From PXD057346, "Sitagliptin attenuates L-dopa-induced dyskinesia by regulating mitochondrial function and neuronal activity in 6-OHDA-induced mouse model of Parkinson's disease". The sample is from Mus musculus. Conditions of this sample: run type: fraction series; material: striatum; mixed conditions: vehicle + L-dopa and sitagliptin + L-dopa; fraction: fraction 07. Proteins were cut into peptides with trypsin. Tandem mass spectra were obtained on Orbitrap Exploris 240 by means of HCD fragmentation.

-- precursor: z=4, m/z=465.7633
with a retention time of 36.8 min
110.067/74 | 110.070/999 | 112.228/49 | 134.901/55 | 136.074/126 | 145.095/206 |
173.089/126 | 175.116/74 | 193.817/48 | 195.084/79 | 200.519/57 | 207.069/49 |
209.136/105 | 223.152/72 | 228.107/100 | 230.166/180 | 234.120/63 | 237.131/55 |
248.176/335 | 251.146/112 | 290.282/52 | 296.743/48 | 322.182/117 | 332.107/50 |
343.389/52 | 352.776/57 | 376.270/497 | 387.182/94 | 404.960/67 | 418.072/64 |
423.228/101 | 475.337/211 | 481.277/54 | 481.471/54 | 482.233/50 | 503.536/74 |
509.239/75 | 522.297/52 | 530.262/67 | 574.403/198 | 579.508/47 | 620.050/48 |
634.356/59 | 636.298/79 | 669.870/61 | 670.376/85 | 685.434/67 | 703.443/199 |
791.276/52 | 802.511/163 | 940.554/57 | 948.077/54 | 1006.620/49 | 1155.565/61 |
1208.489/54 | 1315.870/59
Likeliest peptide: TALHVAAAEGHVEVVK[TMT6plex]
Match confidence: confident
Monoisotopic mass: 1859.0468 Da | Precursor error: -12.2 ppm | Intensity explained: 60% | Bond coverage: 9 of 15 | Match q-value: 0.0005 | From protein: Glutaminase kidney isoform, mitochondrial (Gls, D3Z7P3) | Position in protein: 593-608 | Species: Mus musculus | Neutral mass: 1859.024 Da | Stretches of unproven order: T1-A2, L3-H4, A7-H11
Peak assignments: 110.070 (Imm-H); 145.095 (a2); 173.089 (b2); 195.084 (internal-GH); 209.136 (internal-HV-28); 223.152 (internal-LH-28); 230.166 (intact tag); 237.131 (internal-HV); 251.146 (internal-LH); 322.182 (internal-ALH); 376.270 (y1); 423.228 (b4); 475.337 (y2); 522.297 (b5); 574.403 (y3); 634.356 (y10^2); 669.870 (y11^2); 670.376 (y11^2+i); 685.434 (y4-18); 703.443 (y4); 802.511 (y5)